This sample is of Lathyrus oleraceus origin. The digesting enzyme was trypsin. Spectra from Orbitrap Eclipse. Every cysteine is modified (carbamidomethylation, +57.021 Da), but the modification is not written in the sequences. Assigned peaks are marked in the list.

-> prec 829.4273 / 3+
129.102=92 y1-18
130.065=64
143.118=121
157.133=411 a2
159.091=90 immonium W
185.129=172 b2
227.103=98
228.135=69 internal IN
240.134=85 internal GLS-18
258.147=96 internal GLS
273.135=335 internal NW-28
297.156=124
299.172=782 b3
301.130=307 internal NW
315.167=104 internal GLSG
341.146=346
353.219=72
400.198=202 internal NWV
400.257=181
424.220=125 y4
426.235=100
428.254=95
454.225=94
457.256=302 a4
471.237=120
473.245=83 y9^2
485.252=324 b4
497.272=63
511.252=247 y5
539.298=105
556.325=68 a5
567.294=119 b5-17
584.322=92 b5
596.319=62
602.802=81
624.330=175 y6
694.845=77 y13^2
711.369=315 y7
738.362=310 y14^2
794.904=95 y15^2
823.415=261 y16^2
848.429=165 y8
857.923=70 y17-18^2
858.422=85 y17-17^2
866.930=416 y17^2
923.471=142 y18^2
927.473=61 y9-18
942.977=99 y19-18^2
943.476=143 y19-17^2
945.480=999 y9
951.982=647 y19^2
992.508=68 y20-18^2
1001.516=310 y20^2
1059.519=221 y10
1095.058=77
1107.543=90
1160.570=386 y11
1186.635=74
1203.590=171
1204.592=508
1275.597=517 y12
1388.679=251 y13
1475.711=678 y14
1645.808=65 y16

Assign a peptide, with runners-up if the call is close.
AINWVGLSGISLDTNPHSLSGGYK
Certainty: very high

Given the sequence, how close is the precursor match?
0.0 ppm, based on a calculated m/z of 829.4273.

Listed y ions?
y4, y5, y6, y7, y8, y9, y10, y11, y12, y13, y14, y15, y16, y17, y18, y19 and y20.

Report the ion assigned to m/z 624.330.
m/z 624.330: y6, the last 6 residues (LSGGYK), charge 1+.

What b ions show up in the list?
b2, b3, b4 and b5.